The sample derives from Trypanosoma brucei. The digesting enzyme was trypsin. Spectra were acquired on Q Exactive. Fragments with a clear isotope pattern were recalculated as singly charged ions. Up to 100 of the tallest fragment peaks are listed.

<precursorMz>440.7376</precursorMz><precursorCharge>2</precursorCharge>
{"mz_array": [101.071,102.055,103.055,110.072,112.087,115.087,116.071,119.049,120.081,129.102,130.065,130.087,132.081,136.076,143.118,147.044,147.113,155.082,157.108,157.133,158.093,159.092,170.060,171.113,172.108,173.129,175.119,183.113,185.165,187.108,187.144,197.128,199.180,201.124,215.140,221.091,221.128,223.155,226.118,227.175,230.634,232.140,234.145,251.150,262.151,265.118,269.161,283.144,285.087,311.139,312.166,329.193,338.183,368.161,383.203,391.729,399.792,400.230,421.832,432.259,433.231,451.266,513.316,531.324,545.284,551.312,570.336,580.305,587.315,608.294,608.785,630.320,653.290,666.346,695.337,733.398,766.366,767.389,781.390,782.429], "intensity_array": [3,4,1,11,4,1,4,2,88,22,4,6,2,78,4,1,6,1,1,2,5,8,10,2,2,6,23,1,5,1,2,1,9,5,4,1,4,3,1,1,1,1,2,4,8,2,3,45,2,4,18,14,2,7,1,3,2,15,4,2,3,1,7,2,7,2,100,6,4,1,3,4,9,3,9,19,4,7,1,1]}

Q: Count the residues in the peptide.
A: Its length is 8 residues.

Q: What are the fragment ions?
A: imm(R-NH3) = 112.087, imm(F) = 120.081, imm(Y) = 136.076, int(GL-CO) = 143.118, int(PG) = 155.082, y1-H2O = 157.108, y1-NH3 = 158.093, int(GL) = 171.113, y1 = 175.119, int(YG) = 221.091, int(APG) = 226.118, y2 = 232.140, a2 = 283.144, b2 = 311.139, y3-NH3 = 312.166, y3 = 329.193, b3 = 368.161, y4-NH3 = 383.203, y4 = 400.230, y5 = 513.316, y6 = 570.336, y7 = 733.398

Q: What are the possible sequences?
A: FYGLAPGR (99%)

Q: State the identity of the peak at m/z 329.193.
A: Identity of m/z 329.193: y3 - the last 3 residues (PGR), charge 1+.